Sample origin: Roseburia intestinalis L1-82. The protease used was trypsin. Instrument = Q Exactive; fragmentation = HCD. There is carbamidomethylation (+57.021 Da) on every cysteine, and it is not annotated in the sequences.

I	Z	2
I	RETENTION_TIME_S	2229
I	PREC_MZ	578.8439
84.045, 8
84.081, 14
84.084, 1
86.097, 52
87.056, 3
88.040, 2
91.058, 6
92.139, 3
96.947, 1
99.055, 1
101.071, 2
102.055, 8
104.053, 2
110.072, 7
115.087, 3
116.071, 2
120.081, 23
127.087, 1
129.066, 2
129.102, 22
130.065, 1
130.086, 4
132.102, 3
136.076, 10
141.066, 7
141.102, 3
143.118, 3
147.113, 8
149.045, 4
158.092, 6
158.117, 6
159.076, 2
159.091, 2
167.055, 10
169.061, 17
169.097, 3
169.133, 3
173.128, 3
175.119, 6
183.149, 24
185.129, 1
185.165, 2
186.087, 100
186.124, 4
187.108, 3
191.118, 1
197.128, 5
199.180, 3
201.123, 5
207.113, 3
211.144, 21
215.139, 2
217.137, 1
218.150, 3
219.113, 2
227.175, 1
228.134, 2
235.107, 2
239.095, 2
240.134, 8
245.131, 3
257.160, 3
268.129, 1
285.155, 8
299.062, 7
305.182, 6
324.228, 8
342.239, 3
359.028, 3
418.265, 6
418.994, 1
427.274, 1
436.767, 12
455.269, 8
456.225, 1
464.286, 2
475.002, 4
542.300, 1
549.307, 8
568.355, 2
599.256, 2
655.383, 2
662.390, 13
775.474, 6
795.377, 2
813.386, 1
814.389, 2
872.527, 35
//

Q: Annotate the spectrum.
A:
147.113	y1
218.150	y2
305.182	y3
418.265	y4
549.307	y5
662.390	y6
775.474	y7
872.527	y8
436.767	y8^2+
186.087	b2
285.155	b3
129.102	y1-H2O
130.086	y1-NH3
201.123	y2-NH3
169.061	b2-NH3
268.129	b3-NH3
158.092	a2
257.160	a3
141.066	internal-SA-H2O
159.076	internal-SA
169.133	internal-VP-CO
183.149	internal-PI-CO
197.128	internal-VP
199.180	internal-II-CO
211.144	internal-PI
217.137	internal-IM-CO
227.175	internal-II
245.131	internal-IM
324.228	internal-PII
455.269	internal-PIIM
568.355	internal-PIIML
655.383	internal-PIIMLS
84.081	immonium K-NH3
86.097	immonium L/I
87.056	immonium N
104.053	immonium M

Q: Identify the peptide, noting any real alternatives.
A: ANVPIIMLSAK
Estimated probability: 99%

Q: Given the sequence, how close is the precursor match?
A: Calculated m/z: 578.8416; error: +4.0 ppm.

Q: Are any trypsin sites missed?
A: It has none.